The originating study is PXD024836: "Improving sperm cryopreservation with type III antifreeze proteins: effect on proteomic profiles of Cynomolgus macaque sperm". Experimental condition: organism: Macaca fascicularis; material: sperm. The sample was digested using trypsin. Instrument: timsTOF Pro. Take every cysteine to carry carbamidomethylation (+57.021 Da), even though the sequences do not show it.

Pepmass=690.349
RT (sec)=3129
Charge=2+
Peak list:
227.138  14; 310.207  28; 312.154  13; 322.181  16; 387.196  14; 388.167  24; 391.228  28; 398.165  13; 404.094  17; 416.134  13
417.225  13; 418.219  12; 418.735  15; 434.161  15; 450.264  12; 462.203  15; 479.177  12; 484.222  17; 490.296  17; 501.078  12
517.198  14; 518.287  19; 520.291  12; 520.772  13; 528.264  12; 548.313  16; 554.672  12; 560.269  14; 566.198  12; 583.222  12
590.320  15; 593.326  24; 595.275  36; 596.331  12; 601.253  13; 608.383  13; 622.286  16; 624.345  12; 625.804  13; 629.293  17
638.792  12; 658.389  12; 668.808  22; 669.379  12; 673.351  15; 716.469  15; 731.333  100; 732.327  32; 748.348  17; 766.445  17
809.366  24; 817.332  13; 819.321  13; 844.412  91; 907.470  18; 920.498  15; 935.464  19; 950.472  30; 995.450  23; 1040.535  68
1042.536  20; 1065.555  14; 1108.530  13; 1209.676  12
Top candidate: TVAIWDVAEGYR [likely, 80%]
Peak assignments: 595.275 [y5]; 809.366 [y7]; 995.450 [y8]; 1108.530 [y9]